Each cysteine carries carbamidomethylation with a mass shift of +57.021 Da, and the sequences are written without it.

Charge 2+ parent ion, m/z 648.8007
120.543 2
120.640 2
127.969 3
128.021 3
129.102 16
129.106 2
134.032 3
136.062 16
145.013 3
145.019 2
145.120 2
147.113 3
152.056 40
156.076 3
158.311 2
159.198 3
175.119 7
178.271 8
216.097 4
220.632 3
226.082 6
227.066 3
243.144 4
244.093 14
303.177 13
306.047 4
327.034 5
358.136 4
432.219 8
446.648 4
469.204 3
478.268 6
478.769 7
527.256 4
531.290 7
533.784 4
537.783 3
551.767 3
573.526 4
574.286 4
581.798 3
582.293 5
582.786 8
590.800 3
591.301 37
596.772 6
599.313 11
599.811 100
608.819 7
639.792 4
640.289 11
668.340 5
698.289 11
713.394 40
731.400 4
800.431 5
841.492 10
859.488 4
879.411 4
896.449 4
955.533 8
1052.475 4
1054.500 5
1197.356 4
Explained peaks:
175.119	y1+
216.097	a2+
226.082	b2-H2O+
227.066	b2-NH3+
243.144	internal NK
244.093	b2+
303.177	y2+
358.136	b3+
432.219	y3+
469.204	b4-NH3+
478.268	y8-H3PO4++
478.769	y8-H3PO4++ M+1
527.256	y8++
531.290	y4+
582.293	b5-NH3+
599.313	b5+
599.811	precursor-H3PO4++
639.792	precursor-H2O++
640.289	precursor-NH3++
668.340	b6-H3PO4+
698.289	y5+
713.394	y6-H3PO4+
841.492	y7-H3PO4+
896.449	b8-H3PO4+
955.533	y8-H3PO4+
Hits: {"NENKIS(+79.97)VEQR": "secure"}
Molecular formula: C49H86N17O22P
Monoisotopic mass: 1295.5871 Da
Error: -0.2 ppm
Share of listed intensity explained: 55%
Observed mass: 1295.587 Da
Residues the ladder does not order: N1-E2, K4-I5

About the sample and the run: The study covers Saccharomyces cerevisiae and Homo sapiens. Instrument of acquisition: Orbitrap Fusion Lumos.